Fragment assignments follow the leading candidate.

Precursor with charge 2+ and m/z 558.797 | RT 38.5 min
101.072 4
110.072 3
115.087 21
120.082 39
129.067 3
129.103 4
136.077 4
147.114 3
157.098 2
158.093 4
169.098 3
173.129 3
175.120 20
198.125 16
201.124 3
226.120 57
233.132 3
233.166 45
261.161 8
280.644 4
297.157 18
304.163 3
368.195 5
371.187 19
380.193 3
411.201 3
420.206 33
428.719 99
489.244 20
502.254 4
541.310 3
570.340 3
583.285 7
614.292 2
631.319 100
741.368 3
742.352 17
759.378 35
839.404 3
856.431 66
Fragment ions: 101.072 imm(Q), 120.082 imm(F), 129.067 int(AG), 158.093 y1-NH3, 175.120 y1, 198.125 int(PQ-CO), 226.120 int(PQ), 233.166 a2, 261.161 b2, 280.644 y5++, 297.157 int(PQA), 304.163 y2, 368.195 int(PQAA), 371.187 y7-H2O++, 380.193 y7++, 420.206 y8-NH3++, 428.719 y8++, 489.244 y4, 502.254 y9++, 614.292 y6-NH3, 631.319 y6, 741.368 y7-H2O, 742.352 y7-NH3, 759.378 y7, 839.404 y8-NH3, 856.431 y8
Best match: LFPQAAGQER
Reliability: 99%
Alternatives: n/a
PTMs: none | Molecular formula: C49H77N15O15 | Theoretical neutral mass: 1115.5724 Da | Matched intensity: 91% | Backbone bonds with an ion: 8 of 9 | Protein: ATP-binding cassette sub-family A member 6 (ABCA6, Q8N139) | Location: 1530-1539 | Protein's organism: Homo sapiens | Order not shown by the fragments: G7-Q8

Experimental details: The material is from Homo sapiens. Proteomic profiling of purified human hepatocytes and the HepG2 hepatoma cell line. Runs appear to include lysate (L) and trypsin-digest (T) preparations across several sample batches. Sample details: method: Q Exactive, LC-MS/MS. For digestion, trypsin was used. Fragmentation = HCD.